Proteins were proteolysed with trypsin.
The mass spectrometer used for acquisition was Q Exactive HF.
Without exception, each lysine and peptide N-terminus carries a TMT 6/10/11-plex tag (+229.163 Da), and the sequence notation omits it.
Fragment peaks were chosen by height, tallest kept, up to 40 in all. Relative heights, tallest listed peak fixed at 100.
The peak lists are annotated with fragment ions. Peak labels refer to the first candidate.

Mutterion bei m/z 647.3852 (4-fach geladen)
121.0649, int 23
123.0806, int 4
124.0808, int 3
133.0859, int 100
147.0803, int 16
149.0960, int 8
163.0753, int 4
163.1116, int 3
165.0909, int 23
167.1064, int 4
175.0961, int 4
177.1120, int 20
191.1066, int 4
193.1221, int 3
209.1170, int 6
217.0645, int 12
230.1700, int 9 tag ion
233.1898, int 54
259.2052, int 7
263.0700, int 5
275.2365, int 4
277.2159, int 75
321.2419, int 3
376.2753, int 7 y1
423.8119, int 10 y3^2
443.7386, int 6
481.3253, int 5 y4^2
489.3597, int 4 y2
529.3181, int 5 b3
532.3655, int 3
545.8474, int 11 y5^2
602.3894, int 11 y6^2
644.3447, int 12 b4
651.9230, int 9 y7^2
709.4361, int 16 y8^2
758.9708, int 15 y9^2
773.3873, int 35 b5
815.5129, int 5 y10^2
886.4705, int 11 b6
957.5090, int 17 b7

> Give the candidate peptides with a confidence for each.
DLADELALVDVIEDKLK, secure, 99%